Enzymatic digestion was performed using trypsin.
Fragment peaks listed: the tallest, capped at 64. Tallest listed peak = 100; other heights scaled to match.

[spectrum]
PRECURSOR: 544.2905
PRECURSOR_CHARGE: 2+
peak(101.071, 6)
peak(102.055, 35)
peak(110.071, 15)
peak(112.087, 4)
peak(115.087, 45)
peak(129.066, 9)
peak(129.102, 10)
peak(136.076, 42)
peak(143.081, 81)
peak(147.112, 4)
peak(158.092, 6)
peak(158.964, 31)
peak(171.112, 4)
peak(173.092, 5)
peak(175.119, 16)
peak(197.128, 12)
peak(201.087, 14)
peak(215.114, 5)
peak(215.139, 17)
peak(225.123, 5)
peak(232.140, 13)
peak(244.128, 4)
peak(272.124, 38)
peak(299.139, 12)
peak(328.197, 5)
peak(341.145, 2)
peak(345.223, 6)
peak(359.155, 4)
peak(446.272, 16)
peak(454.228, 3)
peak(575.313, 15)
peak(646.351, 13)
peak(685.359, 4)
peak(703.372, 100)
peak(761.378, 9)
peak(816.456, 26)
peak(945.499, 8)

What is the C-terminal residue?
The residue is arginine (R).

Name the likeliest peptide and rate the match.
AAEIGAETIGR - 99%

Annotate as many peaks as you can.
internal GA-CO at 101.071 | imm(E) at 102.055 | imm(R-NH3) at 112.087 | a2 at 115.087 | internal GA at 129.066 | b2 at 143.081 | y1-NH3 at 158.092 | internal IG at 171.112 | internal AE-CO at 173.092 | y1 at 175.119 | internal TI-H2O at 197.128 | internal AE at 201.087 | y2-NH3 at 215.114 | internal TI at 215.139 | y2 at 232.140 | a3 at 244.128 | b3 at 272.124 | y3-NH3 at 328.197 | y3 at 345.223 | internal GAET at 359.155 | y4 at 446.272 | y5 at 575.313 | y6 at 646.351 | y7-H2O at 685.359 | y7 at 703.372 | y8 at 816.456 | y9 at 945.499

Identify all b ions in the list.
b2 and b3.